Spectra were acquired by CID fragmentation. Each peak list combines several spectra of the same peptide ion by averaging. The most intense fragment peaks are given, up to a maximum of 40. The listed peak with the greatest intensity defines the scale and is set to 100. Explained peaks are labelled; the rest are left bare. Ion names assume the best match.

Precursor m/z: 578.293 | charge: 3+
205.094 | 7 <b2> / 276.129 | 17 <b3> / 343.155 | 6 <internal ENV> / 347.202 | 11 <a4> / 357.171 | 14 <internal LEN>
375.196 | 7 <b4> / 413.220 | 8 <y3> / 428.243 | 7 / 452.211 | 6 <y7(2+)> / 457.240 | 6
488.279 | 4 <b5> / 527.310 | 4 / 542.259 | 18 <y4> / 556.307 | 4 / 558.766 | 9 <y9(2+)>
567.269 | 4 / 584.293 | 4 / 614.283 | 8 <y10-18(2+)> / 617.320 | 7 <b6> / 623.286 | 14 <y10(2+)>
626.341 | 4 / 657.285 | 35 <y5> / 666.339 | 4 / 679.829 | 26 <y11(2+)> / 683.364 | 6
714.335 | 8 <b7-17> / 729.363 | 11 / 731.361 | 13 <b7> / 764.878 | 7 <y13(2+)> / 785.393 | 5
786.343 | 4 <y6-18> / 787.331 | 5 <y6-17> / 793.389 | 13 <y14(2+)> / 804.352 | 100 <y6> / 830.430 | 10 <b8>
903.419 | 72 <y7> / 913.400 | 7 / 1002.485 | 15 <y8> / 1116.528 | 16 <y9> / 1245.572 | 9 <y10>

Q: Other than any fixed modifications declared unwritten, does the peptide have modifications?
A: No, nothing to report.

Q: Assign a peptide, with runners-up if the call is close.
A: FGAVLENVVFDEHTR, probability 99%

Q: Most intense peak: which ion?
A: The ion at m/z 804.352 is y6, corresponding to the last 6 residues (FDEHTR), charge 1+.